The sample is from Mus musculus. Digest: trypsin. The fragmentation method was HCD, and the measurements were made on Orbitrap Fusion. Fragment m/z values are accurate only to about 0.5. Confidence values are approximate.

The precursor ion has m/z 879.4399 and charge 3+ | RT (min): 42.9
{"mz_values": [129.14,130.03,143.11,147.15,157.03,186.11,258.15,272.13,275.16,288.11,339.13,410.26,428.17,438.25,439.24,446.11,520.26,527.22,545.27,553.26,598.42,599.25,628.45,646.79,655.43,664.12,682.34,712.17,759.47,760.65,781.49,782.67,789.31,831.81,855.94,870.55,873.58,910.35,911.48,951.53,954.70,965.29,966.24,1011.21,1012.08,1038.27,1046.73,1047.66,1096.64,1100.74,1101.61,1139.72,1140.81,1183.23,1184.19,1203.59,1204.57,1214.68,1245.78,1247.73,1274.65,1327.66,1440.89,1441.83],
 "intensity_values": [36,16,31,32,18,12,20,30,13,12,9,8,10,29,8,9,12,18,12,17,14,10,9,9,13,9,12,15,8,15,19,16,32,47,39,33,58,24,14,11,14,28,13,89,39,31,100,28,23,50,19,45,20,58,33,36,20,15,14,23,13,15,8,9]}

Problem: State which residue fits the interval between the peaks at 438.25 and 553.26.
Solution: The difference is 115.01, which corresponds to aspartate (D), residue mass 115.03.

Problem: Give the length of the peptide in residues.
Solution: A total of 24 residues.

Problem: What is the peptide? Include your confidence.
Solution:
  AAESSVAPSREELLGTKEVEDYQK | 99%

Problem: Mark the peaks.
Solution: y18^2+ = 1046.73, y17^2+ = 1011.21, y21^2+ = 1183.23, precursor-H2O^3+ = 873.58, y20^2+ = 1139.72, y23^3+ = 855.94, y1-H2O = 129.14, y21^3+ = 789.31, y1 = 147.15, b2 = 143.11, b3 = 272.13, y3 = 438.25, y7 = 910.35, y22^2+ = 1247.73, y2-NH3 = 258.15, y6 = 781.49, b6-H2O = 527.22, y4 = 553.26, b13 = 1327.66, y12^2+ or b14-H2O^2+ = 712.17, b12 = 1214.68, b23^2+ = 1245.78, y7 iso1 = 911.48, y11^2+ or b13-H2O^2+ = 655.43, y2 = 275.16, y5 = 682.34, b6 = 545.27, b5-H2O = 428.17, b5 = 446.11, b14 iso1 = 1441.83, b14 = 1440.89, y3 iso1 = 439.24

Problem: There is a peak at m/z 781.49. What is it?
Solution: Identity of m/z 781.49: y6 - the last 6 residues (VEDYQK), charge 1+.